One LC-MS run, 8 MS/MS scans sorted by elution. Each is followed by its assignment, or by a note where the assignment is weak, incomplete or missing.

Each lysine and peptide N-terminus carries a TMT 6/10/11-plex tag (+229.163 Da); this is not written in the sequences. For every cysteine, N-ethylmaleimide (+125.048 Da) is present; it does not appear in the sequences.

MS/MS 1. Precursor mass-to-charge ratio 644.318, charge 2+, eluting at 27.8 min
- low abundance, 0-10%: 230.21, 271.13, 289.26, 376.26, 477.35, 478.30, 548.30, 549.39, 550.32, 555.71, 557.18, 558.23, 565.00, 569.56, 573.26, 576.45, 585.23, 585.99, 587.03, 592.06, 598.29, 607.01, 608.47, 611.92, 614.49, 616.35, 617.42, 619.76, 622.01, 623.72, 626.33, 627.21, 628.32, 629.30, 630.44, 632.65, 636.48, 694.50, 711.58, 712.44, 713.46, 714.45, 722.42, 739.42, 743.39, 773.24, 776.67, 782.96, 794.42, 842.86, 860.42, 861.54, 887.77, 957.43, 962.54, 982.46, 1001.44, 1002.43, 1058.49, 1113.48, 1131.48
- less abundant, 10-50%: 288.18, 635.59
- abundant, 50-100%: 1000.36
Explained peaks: [(1000.36, "b5"), (288.18, "y2"), (635.59, "precursor-H2O++"), (1001.44, "b5 M+1"), (549.39, "y4-NH3"), (1113.48, "b6"), (722.42, "b3"), (550.32, "y4-NH3 M+1")]
Top candidate: TYCYDLR
Assignment confidence: 70%

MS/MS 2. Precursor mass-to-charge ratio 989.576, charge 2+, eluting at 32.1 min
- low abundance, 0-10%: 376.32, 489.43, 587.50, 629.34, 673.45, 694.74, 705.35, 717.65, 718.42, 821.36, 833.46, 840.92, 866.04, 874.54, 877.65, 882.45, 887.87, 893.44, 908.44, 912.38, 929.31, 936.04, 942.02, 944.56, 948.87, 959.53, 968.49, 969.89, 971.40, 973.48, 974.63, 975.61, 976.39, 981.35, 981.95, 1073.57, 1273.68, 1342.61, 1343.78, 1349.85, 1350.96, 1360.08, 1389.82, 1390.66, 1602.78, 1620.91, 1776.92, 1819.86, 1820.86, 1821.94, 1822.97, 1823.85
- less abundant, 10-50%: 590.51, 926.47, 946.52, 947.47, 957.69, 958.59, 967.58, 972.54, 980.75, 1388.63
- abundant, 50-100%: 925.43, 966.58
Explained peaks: none
Top candidate: unidentified

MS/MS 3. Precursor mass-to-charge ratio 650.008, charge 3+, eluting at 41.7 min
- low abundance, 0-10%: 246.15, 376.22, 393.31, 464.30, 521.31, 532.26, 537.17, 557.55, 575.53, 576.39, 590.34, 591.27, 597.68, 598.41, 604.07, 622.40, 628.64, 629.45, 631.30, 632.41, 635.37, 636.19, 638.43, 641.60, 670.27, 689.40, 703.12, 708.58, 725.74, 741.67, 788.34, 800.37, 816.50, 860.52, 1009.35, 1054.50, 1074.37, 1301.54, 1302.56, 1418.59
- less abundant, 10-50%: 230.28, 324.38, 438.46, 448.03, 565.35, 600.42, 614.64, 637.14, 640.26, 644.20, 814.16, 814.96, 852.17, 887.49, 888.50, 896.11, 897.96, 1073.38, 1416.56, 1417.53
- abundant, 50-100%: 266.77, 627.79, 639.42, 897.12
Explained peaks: [(266.77, "y2++"), (887.49, "b11++ or b5"), (438.46, "y5++"), (324.38, "y3++"), (1416.56, "b10"), (644.20, "precursor-H2O+++"), (1073.38, "b7"), (600.42, "y9-H2O++"), (708.58, "b10++"), (788.34, "b4"), (532.26, "y2"), (1074.37, "b7 M+1"), (537.17, "b7++"), (1301.54, "b9"), (816.50, "y11++")]
Top candidate: SCWGVGELDDKR
Assignment confidence: 40%

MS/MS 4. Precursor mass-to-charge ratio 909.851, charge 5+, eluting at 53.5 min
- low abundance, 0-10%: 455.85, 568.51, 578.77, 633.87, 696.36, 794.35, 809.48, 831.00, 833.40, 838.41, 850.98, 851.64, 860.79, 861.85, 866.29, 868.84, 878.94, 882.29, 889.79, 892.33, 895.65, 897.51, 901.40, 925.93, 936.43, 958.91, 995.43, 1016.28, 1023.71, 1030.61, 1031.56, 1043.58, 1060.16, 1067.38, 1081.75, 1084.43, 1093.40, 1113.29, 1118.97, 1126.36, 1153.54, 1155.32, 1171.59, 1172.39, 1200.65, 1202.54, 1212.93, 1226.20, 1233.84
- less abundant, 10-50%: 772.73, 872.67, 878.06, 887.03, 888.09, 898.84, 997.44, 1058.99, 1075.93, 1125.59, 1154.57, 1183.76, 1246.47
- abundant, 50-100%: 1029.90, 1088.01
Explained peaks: none
Top candidate: not identified

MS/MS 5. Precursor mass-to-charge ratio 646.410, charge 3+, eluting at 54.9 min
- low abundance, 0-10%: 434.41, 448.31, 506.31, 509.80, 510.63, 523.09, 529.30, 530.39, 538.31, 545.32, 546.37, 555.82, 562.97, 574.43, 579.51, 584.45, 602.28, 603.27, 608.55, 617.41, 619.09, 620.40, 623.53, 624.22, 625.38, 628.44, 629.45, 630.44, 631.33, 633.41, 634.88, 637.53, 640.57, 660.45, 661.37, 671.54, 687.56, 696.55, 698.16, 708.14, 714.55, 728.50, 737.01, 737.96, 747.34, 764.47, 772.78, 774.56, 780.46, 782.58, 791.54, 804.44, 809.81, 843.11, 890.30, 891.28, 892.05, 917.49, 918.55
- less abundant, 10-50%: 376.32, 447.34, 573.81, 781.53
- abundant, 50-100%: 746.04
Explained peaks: none
Top candidate: unidentified

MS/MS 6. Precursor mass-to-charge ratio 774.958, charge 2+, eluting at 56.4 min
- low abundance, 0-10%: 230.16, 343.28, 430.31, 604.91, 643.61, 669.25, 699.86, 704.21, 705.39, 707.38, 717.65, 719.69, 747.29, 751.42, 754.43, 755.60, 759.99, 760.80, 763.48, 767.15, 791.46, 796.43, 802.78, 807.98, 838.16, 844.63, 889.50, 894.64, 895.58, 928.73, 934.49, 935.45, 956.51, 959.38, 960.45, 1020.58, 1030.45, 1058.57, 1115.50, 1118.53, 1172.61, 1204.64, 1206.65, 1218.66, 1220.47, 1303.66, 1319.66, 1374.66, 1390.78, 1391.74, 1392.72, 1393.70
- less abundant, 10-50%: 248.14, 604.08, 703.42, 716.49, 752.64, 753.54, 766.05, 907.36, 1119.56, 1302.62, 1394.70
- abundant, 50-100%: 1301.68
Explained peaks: [(766.05, "precursor-H2O++"), (1119.56, "b8"), (907.36, "b6"), (1172.61, "y11"), (956.51, "y9"), (707.38, "b4"), (1020.58, "b7"), (430.31, "y4"), (889.50, "b6-H2O"), (791.46, "b5-NH3"), (1374.66, "b11")]
Top candidate: FSENTVIVGVVR
Assignment confidence: 75%

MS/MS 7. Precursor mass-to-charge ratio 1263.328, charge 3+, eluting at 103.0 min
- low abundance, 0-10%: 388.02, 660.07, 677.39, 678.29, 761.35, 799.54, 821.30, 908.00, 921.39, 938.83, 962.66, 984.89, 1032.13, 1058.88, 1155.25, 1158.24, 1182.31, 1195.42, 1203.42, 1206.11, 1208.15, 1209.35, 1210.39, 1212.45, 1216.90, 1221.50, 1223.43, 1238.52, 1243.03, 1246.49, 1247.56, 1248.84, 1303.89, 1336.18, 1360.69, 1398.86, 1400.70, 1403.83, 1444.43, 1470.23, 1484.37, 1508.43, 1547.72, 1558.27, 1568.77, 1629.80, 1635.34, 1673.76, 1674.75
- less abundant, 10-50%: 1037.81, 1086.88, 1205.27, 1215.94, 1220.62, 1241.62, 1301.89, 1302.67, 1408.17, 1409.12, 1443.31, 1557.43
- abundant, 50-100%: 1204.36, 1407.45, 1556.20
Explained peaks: none
Top candidate: unknown

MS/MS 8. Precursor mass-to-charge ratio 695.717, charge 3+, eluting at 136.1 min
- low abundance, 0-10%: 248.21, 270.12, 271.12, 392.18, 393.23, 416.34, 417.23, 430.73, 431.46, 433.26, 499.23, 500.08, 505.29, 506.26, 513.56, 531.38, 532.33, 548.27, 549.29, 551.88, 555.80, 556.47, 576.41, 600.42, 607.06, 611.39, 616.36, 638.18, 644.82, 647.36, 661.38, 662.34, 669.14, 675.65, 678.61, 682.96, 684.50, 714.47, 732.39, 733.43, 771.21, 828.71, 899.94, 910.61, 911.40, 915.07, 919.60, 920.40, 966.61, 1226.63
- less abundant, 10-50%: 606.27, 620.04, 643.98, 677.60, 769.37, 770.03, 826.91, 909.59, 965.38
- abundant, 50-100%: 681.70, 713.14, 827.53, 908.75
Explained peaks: none
Top candidate: no reliable match

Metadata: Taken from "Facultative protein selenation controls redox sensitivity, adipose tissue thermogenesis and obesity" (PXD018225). The sample material stems from Mus musculus. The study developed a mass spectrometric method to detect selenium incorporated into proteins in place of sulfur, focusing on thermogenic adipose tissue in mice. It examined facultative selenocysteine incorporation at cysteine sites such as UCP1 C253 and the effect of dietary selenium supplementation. Protein digestion was performed with trypsin. Data were collected with CID fragmentation on LTQ Orbitrap Velos. Fragment masses are of low resolution, good to about 0.5 m/z.